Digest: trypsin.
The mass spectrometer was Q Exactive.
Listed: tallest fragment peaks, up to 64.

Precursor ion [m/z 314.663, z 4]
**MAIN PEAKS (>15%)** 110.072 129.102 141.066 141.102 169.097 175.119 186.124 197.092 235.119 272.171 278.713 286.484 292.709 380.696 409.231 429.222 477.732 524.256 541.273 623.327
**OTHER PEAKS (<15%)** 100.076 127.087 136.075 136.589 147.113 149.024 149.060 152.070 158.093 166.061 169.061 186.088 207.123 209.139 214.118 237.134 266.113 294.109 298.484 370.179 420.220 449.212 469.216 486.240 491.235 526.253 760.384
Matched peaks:
* 175.119 = y1 +R
* 272.171 = y2 +P
* 136.589 = y2^2
* 409.231 = y3 +H
* 524.256 = y4 +D
* 623.327 = y5 +V
* 760.384 = y6 +H
* 380.696 = y6^2
* 429.222 = y7^2 +P
* 286.484 = y7^3
* 486.240 = y8^2 +N
* 186.088 = b2 +AN
* 420.220 = y7-H2O^2
* 477.732 = y8-NH3^2
* 169.061 = b2-NH3
* 158.093 = a2
* 186.124 = int(NV-CO)
* 207.123 = int(PH-CO)
* 209.139 = int(HV-CO)
* 214.118 = int(NV)
* 235.119 = int(PH)
* 237.134 = int(HV)
* 449.212 = int(PHVD)
* 110.072 = imm. H
Assignment: ANVNPHVDHPR
ID confidence: very strong
Calculated mass: 1254.6218 Da
Bonds covered: 9 of 10
Peptide ends: one end was not made by the enzyme
Order not shown by the fragments: A1-N2